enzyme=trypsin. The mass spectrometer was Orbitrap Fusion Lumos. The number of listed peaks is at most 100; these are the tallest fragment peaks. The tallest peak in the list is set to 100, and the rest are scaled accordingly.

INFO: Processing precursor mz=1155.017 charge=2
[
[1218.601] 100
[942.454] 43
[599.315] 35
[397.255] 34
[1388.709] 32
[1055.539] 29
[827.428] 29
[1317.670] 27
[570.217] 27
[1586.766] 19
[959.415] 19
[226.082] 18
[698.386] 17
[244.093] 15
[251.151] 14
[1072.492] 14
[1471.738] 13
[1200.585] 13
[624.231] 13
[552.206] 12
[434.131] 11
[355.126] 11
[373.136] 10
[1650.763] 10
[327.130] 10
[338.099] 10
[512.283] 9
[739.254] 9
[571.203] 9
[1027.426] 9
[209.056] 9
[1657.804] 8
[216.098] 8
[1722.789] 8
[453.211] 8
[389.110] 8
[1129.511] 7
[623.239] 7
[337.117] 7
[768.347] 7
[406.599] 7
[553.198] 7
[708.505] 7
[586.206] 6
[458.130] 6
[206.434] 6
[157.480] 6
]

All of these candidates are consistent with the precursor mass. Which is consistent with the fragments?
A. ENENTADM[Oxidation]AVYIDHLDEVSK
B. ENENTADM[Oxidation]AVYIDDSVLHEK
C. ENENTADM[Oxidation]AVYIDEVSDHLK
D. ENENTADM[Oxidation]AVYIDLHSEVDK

Best fit: C

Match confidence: 99%
Fragment assignments:
1218.601	y10+
942.454	y8+
599.315	y5+
397.255	y3+
1388.709	y12+
1055.539	y9+
827.428	y7+
1317.670	y11+
570.217	b5-H2O+
1586.766	y14-CH4SO+
226.082	b2-H2O+
698.386	y6+
244.093	b2+
251.151	HL internal
1471.738	y13-CH4SO+
1200.585	y10-H2O+
355.126	b3-H2O+
373.136	b3+
1650.763	y14+
512.283	y4+
571.203	b5-NH3+
1657.804	y15-CH4SO+
216.098	a2+
453.211	SDHL internal